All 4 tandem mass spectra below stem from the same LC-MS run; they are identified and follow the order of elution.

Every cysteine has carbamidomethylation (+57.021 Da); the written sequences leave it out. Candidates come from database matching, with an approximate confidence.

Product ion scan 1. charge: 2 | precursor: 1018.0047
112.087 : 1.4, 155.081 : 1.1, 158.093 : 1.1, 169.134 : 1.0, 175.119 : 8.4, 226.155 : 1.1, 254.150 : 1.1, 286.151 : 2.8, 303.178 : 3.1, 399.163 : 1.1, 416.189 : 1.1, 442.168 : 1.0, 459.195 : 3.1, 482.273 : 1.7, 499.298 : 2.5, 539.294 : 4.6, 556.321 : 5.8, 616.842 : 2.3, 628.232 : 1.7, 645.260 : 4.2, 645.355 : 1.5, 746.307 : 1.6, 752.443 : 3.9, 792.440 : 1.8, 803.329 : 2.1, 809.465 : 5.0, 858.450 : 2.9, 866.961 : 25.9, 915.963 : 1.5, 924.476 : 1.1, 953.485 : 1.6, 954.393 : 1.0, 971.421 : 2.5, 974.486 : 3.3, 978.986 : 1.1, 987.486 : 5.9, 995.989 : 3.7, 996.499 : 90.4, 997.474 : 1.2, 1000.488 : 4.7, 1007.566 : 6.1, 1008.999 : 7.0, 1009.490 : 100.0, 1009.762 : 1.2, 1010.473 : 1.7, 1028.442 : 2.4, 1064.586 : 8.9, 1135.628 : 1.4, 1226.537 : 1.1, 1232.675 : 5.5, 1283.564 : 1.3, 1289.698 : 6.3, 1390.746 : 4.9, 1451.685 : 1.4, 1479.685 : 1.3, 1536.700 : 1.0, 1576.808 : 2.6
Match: (carb)-SGDRGETGPAGPTGPVGPVGAR, probability 99%
Precursor error: +3.4 ppm | Residues whose order the peaks leave open: S1-G2, G5-E6, P12-T13, P15-V16, P18-V19, G20-A21
Explained peaks: y(1) = 175.119 | y(3) = 303.178 | y(5) = 499.298 | y(6) = 556.321 | y(8) = 752.443 | y(9) = 809.465 | y(11) = 1007.566 | y(12) = 1064.586 | y(13) = 1135.628 | y(14) = 1232.675 | y(14)^2 = 616.842 | y(15) = 1289.698 | y(15)^2 = 645.355 | y(16) = 1390.746 | y(18) = 1576.808 | y(19)^2 = 866.961 | y(20)^2 = 924.476 | b(4) = 459.195 | b(6) = 645.260 | b(7) = 746.307 | b(8) = 803.329 | b(10) = 971.421 | b(11) = 1028.442 | b(13) = 1226.537 | b(14) = 1283.564 | b(16) = 1479.685 | b(17) = 1536.700 | y(1)-NH3 = 158.093 | y(3)-NH3 = 286.151 | y(5)-NH3 = 482.273 | y(6)-NH3 = 539.294 | y(9)-NH3 = 792.440 | y(19)-NH3^2 = 858.450 | y(20)-NH3^2 = 915.963 | b(4)-NH3 = 442.168 | b(6)-NH3 = 628.232 | b(10)-NH3 = 954.393 | a(16) = 1451.685 | precursor-H2O^2 = 1008.999 | precursor-NH3^2 = 1009.490 | internal-GP = 155.081 | internal-GPV = 254.150 | immonium R-NH3 = 112.087

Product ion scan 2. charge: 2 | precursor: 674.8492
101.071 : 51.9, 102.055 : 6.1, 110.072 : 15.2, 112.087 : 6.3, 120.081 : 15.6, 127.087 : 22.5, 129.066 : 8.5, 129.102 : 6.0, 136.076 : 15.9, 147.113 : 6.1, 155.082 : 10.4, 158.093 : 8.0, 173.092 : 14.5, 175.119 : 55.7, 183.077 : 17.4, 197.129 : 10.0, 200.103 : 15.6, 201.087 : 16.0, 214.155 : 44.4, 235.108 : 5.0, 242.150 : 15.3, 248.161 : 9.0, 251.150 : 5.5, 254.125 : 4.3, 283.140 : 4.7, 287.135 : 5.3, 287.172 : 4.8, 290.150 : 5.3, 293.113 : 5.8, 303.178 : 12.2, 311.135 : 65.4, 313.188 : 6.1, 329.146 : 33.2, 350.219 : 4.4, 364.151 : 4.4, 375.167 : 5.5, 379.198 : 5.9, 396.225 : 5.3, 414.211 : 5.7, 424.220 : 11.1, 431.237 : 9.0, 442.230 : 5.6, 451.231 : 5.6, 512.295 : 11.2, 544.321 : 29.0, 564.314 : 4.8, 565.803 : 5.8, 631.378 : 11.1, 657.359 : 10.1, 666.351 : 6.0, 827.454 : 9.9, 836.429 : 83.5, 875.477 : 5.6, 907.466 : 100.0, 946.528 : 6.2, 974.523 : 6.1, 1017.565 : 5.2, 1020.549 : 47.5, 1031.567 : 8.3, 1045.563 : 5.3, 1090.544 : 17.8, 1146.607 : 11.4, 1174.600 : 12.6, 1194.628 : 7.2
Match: EAQLAYELQGAR, probability 99%
Precursor error: +4.1 ppm | Residues whose order the peaks leave open: E1-A2, Y6-E7, G10-A11
Explained peaks: y(1) = 175.119 | y(3) = 303.178 | y(4) = 431.237 | y(5) = 544.321 | y(7) = 836.429 | y(8) = 907.466 | y(9) = 1020.549 | b(2) = 201.087 | b(3) = 329.146 | b(4) = 442.230 | y(1)-NH3 = 158.093 | y(4)-NH3 = 414.211 | y(10)-H2O^2 = 565.803 | b(2)-H2O = 183.077 | b(3)-H2O = 311.135 | b(4)-H2O = 424.220 | a(1) = 102.055 | a(2) = 173.092 | internal-GA = 129.066 | internal-AQ = 200.103 | internal-QL-CO = 214.155 | internal-AY = 235.108 | internal-QL = 242.150 | internal-YE = 293.113 | internal-AQL = 313.188 | internal-AYE = 364.151 | immonium Q = 101.071 | immonium R-NH3 = 112.087 | immonium Y = 136.076

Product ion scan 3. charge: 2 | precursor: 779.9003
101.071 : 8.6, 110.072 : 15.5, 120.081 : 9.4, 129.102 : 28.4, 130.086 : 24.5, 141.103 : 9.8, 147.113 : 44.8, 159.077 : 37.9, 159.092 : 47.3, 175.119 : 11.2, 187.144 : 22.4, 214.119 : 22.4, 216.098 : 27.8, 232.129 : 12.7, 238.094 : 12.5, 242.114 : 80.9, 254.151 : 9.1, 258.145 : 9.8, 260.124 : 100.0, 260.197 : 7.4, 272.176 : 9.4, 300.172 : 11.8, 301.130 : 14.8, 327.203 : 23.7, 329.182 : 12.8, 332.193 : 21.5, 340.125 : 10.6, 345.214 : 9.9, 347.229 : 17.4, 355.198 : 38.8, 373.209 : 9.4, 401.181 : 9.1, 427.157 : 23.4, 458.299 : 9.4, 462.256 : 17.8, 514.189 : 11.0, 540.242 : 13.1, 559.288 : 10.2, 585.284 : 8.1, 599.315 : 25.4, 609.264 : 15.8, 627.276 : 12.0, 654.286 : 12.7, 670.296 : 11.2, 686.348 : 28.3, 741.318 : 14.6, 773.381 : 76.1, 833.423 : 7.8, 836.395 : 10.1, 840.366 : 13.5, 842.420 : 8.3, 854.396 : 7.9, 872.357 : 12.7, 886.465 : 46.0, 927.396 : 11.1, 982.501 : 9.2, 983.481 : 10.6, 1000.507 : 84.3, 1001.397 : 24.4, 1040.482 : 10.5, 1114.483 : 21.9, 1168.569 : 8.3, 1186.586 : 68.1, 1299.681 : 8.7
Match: TGTLWNLSSHDSIK, probability 99%
Precursor error: +4.7 ppm | Residues whose order the peaks leave open: T1-G2
Explained peaks: y(1) = 147.113 | y(2) = 260.197 | y(3) = 347.229 | y(4) = 462.256 | y(5) = 599.315 | y(6) = 686.348 | y(7) = 773.381 | y(8) = 886.465 | y(9) = 1000.507 | y(10) = 1186.586 | y(11) = 1299.681 | b(2) = 159.077 | b(3) = 260.124 | b(4) = 373.209 | b(5) = 559.288 | y(1)-H2O = 129.102 | y(1)-NH3 = 130.086 | y(9)-H2O = 982.501 | y(9)-NH3 = 983.481 | y(10)-H2O = 1168.569 | y(10)-NH3^2 = 585.284 | b(3)-H2O = 242.114 | b(4)-H2O = 355.198 | a(3) = 232.129 | a(4) = 345.214 | internal-LW-CO = 272.176 | internal-LW = 300.172 | internal-WN = 301.130 | internal-SHD = 340.125 | internal-SSHD = 427.157 | immonium H = 110.072 | immonium W = 159.092

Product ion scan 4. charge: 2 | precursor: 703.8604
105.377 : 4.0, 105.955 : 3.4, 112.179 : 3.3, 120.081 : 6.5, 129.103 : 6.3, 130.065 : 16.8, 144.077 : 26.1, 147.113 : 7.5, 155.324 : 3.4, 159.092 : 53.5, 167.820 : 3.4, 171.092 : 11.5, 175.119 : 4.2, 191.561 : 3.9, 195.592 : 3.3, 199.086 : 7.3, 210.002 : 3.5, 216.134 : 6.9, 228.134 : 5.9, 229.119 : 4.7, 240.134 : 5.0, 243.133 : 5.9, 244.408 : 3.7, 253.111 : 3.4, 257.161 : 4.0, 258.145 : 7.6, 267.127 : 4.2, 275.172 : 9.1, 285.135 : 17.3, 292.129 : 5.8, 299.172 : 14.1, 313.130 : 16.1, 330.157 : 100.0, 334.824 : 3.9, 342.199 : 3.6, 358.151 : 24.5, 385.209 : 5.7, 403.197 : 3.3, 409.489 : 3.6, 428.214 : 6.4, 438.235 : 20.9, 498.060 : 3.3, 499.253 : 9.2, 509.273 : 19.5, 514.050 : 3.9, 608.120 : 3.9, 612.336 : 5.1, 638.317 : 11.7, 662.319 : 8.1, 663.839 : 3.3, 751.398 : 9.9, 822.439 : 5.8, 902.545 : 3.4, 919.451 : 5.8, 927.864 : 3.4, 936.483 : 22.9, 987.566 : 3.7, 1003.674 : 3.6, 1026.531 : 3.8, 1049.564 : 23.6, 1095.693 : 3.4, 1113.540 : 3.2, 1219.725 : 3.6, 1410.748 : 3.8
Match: (carb)-AGWINALEAYQK, probability 99%
Precursor error: +5.1 ppm | Residues whose order the peaks leave open: A1-W3
Explained peaks: y(1) = 147.113 | y(2) = 275.172 | y(3) = 438.235 | y(4) = 509.273 | y(5) = 638.317 | y(6) = 751.398 | y(7) = 822.439 | y(8) = 936.483 | y(9) = 1049.564 | b(3) = 358.151 | y(1)-H2O = 129.103 | y(2)-H2O = 257.161 | y(2)-NH3 = 258.145 | y(8)-NH3 = 919.451 | a(2) = 144.077 | a(3) = 330.157 | internal-IN = 228.134 | internal-LE = 243.133 | internal-YQ = 292.129 | internal-INA = 299.172 | internal-ALEA = 385.209 | internal-NALE = 428.214 | immonium W = 159.092

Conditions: Species of origin: Homo sapiens. Sample details: clinical group: histologically normal; time: adult; material: kidney; extract: basic reversed-phase peptide fractionation; method: basic reversed-phase fractionation, LTQ Orbitrap Velos; fraction: 17. Fragmentation: HCD.